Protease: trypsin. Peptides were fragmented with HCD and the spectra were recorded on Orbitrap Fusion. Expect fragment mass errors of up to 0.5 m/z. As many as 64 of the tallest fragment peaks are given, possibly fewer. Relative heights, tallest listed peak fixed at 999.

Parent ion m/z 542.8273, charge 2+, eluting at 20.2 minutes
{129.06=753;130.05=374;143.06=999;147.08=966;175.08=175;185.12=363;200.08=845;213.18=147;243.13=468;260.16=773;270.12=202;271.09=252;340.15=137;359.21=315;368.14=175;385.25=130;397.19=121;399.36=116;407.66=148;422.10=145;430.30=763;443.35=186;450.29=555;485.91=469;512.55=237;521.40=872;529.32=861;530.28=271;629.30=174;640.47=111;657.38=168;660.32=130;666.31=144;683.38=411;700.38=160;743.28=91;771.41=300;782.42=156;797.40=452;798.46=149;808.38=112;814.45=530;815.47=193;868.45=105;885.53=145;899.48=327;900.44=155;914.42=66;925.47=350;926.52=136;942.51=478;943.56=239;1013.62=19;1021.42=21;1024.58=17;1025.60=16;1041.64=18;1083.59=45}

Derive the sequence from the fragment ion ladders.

The neutral mass of the precursor (m/z 542.8273, 2+) is 1083.640 Da.

y ladder from the C-terminus, baseline water + proton = 19.018:
y1 147.08: +128.06 = K/Q
y2 260.16: +113.08 = L/I
y3 359.21: +99.05 = V
y4 430.30: +71.09 = A
y5 529.32: +99.02 = V
y ion 700.38: +171.06 = a mass that would fit G + N
y ion 814.45: +114.07 = N
y ion 885.53: +71.08 = A
y ion 942.51: +56.98 = G
y ion 1013.62: +71.11 = A
Last y ion to MH+: 71.03 = A

Starting from a proton (1.007), the b series reads from the N-terminus:
b2 143.06: +142.05 = a mass that would fit A + A
b3 200.08: +57.02 = G
b4 271.09: +71.01 = A
b5 385.25: +114.16 = N

These singly charged ions give only part of the sequence: AAGAN(171.06 Da)VAVL(K/Q). Leu and Ile weigh the same, so both are written L.

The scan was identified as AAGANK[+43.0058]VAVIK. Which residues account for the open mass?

Gap 171.06 -> K[+43.0058] (171.101)
The peptide's calculated mass is 1083.640 Da.

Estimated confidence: 0.90
Peak assignments: 147.08 y1, 260.16 y2, 359.21 y3, 430.30 y4, 529.32 y5, 700.38 y6, 814.45 y7, 407.66 y7²⁺, 885.53 y8, 443.35 y8²⁺, 942.51 y9, 1013.62 y10, 143.06 b2, 200.08 b3, 271.09 b4, 385.25 b5, 129.06 y1-H2O, 868.45 y8-NH3, 368.14 b5-NH3, 808.38 b9-NH3, 243.13 a4 or y2-NH3, 530.28 y5 13C, 815.47 y7 13C, 943.56 y9 13C